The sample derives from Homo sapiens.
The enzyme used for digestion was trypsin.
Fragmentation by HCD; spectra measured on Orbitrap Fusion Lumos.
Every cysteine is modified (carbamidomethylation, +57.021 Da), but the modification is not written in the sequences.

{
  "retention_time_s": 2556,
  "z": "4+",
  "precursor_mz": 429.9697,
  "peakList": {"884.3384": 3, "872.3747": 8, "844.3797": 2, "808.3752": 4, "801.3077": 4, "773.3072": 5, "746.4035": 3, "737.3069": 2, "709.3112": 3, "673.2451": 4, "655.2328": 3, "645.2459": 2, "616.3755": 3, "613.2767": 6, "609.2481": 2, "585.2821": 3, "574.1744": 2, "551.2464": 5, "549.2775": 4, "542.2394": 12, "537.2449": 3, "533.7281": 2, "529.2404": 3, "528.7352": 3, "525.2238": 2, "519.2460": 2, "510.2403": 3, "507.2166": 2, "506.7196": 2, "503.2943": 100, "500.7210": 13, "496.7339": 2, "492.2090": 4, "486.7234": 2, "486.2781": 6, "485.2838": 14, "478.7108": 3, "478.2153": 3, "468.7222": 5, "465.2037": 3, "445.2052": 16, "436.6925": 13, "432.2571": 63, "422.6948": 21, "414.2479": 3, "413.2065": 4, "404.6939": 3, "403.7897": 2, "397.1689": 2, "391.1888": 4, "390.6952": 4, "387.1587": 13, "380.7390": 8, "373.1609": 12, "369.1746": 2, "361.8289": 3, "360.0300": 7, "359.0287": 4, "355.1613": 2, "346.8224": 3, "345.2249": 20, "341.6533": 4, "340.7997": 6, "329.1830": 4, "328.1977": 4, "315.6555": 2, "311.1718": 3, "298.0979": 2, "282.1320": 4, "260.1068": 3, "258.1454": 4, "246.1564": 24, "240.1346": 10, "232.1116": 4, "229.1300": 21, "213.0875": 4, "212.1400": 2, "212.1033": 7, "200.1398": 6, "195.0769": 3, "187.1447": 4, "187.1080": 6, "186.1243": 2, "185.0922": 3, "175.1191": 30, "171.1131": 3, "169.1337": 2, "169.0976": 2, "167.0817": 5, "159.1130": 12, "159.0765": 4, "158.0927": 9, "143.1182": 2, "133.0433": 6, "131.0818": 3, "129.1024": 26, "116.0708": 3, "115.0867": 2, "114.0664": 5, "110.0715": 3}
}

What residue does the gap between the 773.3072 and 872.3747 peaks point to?
Taking the difference yields 99.0675, in agreement with valine (V), residue mass 99.0684.

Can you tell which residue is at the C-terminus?
Arginine (R)

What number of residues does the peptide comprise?
15 residues in total.

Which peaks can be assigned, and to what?
- y1 +R, 175.1191
- y2 +A, 246.1564
- y3 +V, 345.2249
- y4 +S, 432.2571
- y5 +A, 503.2943
- y6 +I, 616.3755
- y14+++, 549.2775
- b2 +AK, 200.1398
- b3 +E, 329.1830
- b5 +M(+15.99)H, 613.2767
- b6 +C, 773.3072
- b6++, 387.1587
- b7 +V, 872.3747
- b7++, 436.6925
- b8++ +Q, 500.7210
- b9++ +T, 551.2464
- y1-NH3, 158.0927
- y2-NH3, 229.1300
- y3-NH3, 328.1977
- y4-H2O, 414.2479
- y5-H2O, 485.2838
- b3-H2O, 311.1718
- b6-CH4SO, 709.3112
- b7-CH4SO, 808.3752
- b8-NH3++, 492.2090
- b9-H2O++, 542.2394
- a5, 585.2821
- a7, 844.3797
- AS-CO internal, 131.0818
- VA-CO internal, 143.1182
- AS internal, 159.0765
- SV-CO internal, 159.1130
- SV-H2O internal, 169.0976
- VA internal, 171.1131
- SV internal, 187.1080
- CV-CO internal, 232.1116
- KE-H2O internal, 240.1346
- KE internal, 258.1454
- CV internal, 260.1068
- HC internal, 298.0979
- HCV internal, 397.1689
- HCVQ internal, 525.2238
- EM(+15.99)HC internal, 574.1744
- imm(H), 110.0715
- imm(C(cam)), 133.0433

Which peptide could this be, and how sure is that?
1. AKEM(+15.99)HCVQTIASVAR, firm, 99%